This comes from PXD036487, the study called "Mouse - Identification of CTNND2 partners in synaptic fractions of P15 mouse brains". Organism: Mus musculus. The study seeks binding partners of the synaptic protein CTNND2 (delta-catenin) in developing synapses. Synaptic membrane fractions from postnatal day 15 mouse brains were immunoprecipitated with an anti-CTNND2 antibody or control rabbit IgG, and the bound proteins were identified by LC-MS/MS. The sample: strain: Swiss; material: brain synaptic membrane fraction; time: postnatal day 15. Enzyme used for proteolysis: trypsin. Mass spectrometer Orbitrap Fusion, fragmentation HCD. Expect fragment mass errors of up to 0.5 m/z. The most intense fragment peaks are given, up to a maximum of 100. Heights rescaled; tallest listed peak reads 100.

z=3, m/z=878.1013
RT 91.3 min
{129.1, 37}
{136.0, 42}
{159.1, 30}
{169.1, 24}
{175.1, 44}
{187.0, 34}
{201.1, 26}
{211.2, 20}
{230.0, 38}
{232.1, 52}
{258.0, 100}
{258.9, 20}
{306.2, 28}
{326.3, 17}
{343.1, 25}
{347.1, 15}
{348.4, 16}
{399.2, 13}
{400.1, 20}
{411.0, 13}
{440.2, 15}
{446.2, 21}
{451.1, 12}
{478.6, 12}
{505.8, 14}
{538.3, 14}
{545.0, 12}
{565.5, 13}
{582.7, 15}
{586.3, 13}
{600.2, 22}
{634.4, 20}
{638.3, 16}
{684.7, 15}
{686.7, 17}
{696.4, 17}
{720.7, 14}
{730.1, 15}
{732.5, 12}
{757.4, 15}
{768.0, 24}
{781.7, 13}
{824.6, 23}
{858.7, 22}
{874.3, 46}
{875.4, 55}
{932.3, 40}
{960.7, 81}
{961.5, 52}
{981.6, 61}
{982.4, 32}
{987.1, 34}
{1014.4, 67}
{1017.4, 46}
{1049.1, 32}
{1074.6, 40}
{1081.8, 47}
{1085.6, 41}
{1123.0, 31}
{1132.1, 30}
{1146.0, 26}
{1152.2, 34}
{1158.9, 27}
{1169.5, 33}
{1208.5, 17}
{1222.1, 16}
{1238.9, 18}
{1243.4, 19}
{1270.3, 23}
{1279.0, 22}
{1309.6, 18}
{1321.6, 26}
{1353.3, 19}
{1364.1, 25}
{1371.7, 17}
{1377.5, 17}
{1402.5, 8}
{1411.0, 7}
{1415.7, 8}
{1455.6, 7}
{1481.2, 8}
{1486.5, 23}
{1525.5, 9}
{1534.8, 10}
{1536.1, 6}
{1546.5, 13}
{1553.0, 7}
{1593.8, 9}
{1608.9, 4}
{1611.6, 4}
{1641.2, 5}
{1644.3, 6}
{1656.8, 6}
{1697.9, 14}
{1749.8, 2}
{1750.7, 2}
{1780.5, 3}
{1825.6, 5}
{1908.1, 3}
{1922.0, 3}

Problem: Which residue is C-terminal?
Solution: Arginine, R.

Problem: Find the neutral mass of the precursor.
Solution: M = (m/z − 1.00728) × 3 = 2631.282 Da.

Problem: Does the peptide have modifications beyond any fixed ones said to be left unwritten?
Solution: No, none to report.

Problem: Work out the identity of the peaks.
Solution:
  136.0 imm. Y
  159.1 imm. W
  175.1 y1
  230.0 a2
  232.1 y2
  258.0 b2
  343.1 a3
  347.1 y3
  446.2 y4
  600.2 b5
  686.7 y12^2
  696.4 y6
  730.1 b13-H2O^2
  768.0 y13^2
  875.4 y15^2
  932.3 y16^2
  960.7 y17^2
  1017.4 y18^2
  1074.6 y19^2
  1085.6 y9
  1371.7 y12
  1534.8 y13
  1749.8 y15
  1750.7 y15 13C

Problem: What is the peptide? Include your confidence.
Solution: AWLNDIGLSQYSQAFQNHLVDGR
ID confidence: 0.99
Runners-up: -